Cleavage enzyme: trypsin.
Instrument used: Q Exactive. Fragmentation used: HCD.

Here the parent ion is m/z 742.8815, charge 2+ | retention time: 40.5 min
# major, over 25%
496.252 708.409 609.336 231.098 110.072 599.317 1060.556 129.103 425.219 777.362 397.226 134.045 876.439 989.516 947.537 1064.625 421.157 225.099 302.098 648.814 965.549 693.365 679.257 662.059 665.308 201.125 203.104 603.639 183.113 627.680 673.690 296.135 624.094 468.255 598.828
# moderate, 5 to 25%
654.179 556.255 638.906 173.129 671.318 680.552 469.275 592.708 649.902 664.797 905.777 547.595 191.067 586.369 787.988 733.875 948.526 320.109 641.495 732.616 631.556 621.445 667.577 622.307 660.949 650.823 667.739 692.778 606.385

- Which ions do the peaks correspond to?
  * 134.05 = y1
* 191.07 = y2
* 320.11 = y3
* 421.16 = y4
* 777.36 = y7
* 876.44 = y8
* 989.52 = y9
* 1060.56 = y10
* 599.32 = y11²⁺
* 201.13 = b2
* 425.22 = b4
* 496.25 = b5
* 609.34 = b6
* 708.41 = b7
* 965.55 = b9
* 1064.63 = b10
* 302.10 = y3-H2O
* 183.11 = b2-H2O
* 947.54 = b9-H2O
* 948.53 = b9-NH3
* 173.13 = a2
* 468.26 = a5
* 733.88 = precursor-H2O²⁺
* 203.10 = int TQ[+0.9840]-CO
* 225.10 = int SH
* 231.10 = int TQ[+0.9840]
* 296.14 = int SHA
* 110.07 = imm. H

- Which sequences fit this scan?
    VTSHAIVKEVTQ[+0.9840]GD, probability 98%

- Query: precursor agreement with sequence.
  From the calculated m/z, 742.8832, an error of -2.3 ppm follows.

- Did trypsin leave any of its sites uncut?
  Missed after K8; count 1.